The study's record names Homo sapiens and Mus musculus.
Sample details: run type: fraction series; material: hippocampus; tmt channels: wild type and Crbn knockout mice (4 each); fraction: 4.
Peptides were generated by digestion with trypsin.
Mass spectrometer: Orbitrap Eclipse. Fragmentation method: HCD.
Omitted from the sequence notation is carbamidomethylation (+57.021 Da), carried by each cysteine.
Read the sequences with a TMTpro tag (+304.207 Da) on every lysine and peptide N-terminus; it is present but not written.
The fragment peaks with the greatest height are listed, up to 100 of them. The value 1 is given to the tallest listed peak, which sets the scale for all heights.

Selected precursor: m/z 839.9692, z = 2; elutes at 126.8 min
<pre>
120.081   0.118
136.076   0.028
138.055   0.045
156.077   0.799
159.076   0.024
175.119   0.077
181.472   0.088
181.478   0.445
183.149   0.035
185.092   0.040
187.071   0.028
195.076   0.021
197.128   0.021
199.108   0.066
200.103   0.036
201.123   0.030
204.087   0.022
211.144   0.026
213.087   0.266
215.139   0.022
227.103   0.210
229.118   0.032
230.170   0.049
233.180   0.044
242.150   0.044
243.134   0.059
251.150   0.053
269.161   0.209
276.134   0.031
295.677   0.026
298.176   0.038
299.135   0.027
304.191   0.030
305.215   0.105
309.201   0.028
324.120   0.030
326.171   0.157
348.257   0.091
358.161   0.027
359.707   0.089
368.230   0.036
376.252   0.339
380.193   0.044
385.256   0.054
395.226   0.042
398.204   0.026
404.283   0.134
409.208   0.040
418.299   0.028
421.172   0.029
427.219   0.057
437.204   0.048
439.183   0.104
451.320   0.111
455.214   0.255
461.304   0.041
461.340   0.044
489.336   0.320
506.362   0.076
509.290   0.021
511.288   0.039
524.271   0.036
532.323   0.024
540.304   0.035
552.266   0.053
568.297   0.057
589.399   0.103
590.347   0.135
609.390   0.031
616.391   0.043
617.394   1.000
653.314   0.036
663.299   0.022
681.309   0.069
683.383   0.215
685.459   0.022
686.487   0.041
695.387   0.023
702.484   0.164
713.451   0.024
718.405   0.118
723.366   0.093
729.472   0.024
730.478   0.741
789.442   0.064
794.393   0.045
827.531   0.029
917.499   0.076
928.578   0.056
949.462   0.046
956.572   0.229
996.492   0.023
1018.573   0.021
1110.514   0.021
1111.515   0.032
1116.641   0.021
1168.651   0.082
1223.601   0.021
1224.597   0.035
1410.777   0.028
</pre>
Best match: ALQLPEPDLEIH - 99%
Mass error: -1.4 ppm | Matched intensity: 66% | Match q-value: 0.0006 | Protein match: Transmembrane protein 126A (Tmem126a, Q9D8Y1) | Location: 185-196 | Species: Mus musculus
Explained peaks:
* 156.077 = y1
* 183.149 = LP-28 internal
* 185.092 = PD-28 internal
* 199.108 = PE-28 internal
* 201.123 = DL-28 internal
* 211.144 = LP internal
* 213.087 = PD internal
* 215.139 = LE-28 internal
* 227.103 = PE internal
* 229.118 = DL internal
* 242.150 = LQ internal
* 243.134 = LE internal
* 251.150 = y2-18
* 269.161 = y2
* 305.215 = tag ion
* 326.171 = PDL internal
* 348.257 = a1
* 358.161 = DLE internal
* 376.252 = b1
* 380.193 = y3-18
* 398.204 = y3
* 439.183 = PEPD internal
* 455.214 = EPDL internal
* 461.340 = a2
* 489.336 = b2
* 511.288 = y4
* 552.266 = PEPDL internal
* 568.297 = PDLEI internal
* 589.399 = a3
* 617.394 = b3
* 681.309 = PEPDLE internal
* 702.484 = a4
* 713.451 = b4-17
* 723.366 = y6
* 730.478 = b4
* 827.531 = b5
* 928.578 = a6
* 949.462 = y8
* 956.572 = b6
* 1168.651 = b8
* 1410.777 = b10